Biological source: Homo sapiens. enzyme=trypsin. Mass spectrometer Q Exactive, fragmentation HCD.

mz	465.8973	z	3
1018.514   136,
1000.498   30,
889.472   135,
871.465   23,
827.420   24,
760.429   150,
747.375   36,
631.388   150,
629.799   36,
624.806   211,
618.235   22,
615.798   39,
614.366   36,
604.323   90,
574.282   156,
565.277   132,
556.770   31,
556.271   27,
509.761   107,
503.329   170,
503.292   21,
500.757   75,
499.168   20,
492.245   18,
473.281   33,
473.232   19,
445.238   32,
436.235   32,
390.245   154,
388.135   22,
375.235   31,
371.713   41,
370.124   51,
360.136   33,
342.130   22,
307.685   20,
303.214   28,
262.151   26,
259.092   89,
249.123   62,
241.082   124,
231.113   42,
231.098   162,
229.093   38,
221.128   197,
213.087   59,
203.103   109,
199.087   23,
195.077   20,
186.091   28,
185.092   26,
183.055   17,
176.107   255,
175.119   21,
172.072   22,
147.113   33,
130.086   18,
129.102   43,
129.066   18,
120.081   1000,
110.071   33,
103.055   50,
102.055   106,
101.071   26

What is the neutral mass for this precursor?
From (m/z − 1.00728) × 3 we get 1394.670 Da.

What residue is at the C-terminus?
Lysine, written K.

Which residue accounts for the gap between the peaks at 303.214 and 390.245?
gap=87.031; residue=serine (S); residue mass=87.032

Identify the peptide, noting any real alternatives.
FTEEEEQLSRK (very high, 99%)

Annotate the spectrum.
ion	m/z
immonium Q	101.071
immonium E	102.055
immonium F	120.081
y1-H2O	129.102
y1-NH3	130.086
y1	147.113
TE-CO internal	203.103
TE-H2O internal	213.087
a2	221.128
TE internal	231.098
b2-H2O	231.113
EE-H2O internal	241.082
b2	249.123
EE internal	259.092
y2	303.214
y5-NH3(2+)	307.685
TEE-H2O internal	342.130
TEE internal	360.136
EEE-H2O internal	370.124
y6-H2O(2+)	371.713
EEE internal	388.135
y3	390.245
y7-H2O(2+)	436.235
y7(2+)	445.238
y8-H2O(2+)	500.757
y4	503.329
y8(2+)	509.761
y9-H2O(2+)	565.277
y9(2+)	574.282
y5-NH3	614.366
y10-H2O(2+)	615.798
b5-H2O	618.235
y10(2+)	624.806
y5	631.388
y6	760.429
y7-H2O	871.465
y7	889.472
y8-H2O	1000.498
y8	1018.514

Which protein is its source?
Cocaine esterase (CES2, O00748), residues 476 to 486.

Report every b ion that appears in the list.
b2.